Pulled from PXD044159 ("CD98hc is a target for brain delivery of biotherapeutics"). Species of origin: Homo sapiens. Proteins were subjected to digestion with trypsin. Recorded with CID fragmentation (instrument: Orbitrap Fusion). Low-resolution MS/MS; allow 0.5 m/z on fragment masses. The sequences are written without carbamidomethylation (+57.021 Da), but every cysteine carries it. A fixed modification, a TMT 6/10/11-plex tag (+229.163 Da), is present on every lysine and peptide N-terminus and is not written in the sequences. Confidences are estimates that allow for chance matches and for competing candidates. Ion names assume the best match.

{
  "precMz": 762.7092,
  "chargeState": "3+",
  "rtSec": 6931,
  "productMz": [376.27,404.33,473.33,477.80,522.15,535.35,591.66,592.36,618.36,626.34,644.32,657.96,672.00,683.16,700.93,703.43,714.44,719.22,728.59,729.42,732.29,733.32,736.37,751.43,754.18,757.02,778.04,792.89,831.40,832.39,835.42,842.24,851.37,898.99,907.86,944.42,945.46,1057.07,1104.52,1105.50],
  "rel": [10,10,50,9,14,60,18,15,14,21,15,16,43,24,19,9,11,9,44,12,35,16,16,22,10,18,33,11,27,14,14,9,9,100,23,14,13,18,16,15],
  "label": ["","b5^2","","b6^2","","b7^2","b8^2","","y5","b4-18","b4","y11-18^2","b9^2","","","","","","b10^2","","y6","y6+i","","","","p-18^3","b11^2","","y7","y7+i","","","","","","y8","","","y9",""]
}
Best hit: GYGHYFDLCLVNSNLER, 0.99
Mods: only the fixed ones
Chemical formula: C99[13C]4H153N26[15N]O30S
Calculated monoisotopic mass: 2285.1102 Da
Explained intensity: 50%
Bonds covered: 9 of 16
Protein: MAGUK p55 subfamily member 2 (MPP2, Q14168)
Location: 535-551
Organism: Homo sapiens
Order taken from the database: G1-H4, S13-R17